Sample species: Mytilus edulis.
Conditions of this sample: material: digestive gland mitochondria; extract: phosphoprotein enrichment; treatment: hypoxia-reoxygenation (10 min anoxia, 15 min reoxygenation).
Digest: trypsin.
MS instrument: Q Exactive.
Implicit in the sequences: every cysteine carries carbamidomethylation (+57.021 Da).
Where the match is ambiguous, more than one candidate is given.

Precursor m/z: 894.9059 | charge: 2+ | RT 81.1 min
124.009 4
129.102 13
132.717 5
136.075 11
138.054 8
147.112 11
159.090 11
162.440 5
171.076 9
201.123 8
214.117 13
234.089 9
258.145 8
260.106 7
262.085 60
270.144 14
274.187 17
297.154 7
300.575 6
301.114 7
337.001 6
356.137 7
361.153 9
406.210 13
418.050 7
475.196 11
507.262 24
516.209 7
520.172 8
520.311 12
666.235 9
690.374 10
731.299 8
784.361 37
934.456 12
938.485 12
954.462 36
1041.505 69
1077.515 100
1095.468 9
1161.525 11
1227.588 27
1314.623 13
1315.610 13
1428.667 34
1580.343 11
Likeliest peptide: TCVNSWSGIYNTCVK [99%]
Modified residues: only the fixed ones
Share of listed intensity explained: 55%
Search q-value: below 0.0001
Organism: Mytilus edulis
Residues the ladder does not order: T1-C2, G8-I9, Y10-N11, C13-V14
Peak annotations: 147.11 = y1 | 406.21 = y3 | 507.26 = y4 | 784.36 = y6 | 954.46 = y8 | 1041.51 = y9 | 1227.59 = y10 | 1314.62 = y11 | 1428.67 = y12 | 262.09 = b2 | 361.15 = b3 | 475.20 = b4 | 129.10 = y1-H2O | 234.09 = a2 | 214.12 = internal VN | 258.15 = internal SGI | 260.11 = internal CV | 136.08 = imm(Y) | 159.09 = imm(W)